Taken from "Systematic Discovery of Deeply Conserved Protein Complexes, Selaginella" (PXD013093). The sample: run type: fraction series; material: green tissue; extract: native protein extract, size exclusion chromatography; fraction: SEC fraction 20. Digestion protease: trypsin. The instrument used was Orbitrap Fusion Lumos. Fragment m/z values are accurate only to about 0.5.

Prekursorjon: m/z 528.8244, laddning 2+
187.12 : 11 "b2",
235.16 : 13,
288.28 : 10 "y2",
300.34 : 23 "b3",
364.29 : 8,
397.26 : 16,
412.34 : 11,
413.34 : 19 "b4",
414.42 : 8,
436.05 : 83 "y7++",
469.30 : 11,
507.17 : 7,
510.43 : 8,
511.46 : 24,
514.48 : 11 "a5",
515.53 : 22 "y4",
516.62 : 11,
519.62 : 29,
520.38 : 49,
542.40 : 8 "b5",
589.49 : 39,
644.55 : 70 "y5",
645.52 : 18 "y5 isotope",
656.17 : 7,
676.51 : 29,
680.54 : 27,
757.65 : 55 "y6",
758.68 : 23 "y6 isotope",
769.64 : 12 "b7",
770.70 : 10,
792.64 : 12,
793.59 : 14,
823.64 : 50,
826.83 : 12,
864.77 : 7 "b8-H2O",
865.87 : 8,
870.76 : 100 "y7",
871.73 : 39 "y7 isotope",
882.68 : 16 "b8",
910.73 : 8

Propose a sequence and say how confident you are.
SVLIENILR - very high, 99%

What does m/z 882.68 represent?
Ion: b8. m/z: 882.68. Corresponds to the first 8 residues (SVLIENIL), charge 1+.

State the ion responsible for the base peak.
The peak at m/z 870.76 belongs to y7, i.e. the last 7 residues (LIENILR), charge 1+.

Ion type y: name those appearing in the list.
y2, y4, y5, y6 and y7.